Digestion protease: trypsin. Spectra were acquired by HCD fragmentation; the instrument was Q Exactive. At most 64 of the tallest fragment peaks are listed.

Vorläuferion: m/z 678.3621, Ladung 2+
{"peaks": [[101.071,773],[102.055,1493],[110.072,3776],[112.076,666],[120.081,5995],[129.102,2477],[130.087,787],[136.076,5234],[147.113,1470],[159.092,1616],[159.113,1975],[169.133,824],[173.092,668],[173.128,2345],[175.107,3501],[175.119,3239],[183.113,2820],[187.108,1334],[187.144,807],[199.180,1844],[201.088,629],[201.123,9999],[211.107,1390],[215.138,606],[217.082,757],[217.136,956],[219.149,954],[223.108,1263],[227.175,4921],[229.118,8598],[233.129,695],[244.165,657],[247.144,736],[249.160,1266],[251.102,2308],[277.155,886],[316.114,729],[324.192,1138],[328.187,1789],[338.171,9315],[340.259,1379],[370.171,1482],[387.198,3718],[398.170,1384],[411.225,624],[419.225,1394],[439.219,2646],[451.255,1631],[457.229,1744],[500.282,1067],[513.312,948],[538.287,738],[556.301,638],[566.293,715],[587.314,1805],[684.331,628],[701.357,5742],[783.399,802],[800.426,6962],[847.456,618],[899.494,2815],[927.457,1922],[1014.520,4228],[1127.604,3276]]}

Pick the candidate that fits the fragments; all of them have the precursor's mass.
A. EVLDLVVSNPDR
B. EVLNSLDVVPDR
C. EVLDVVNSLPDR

C

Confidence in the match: secure, 99%
Ion assignments:
ion	m/z
a1	102.055
y1	175.119
a2	201.123
b2-H2O	211.107
b2	229.118
b3-H2O	324.192
internal VLD	328.187
y3-NH3	370.171
y3	387.198
b4-H2O	439.219
b4	457.229
y4	500.282
b5-H2O	538.287
b5	556.301
y5	587.314
y6-NH3	684.331
y6	701.357
y7-NH3	783.399
y7	800.426
y8	899.494
y9	1014.520
y10	1127.604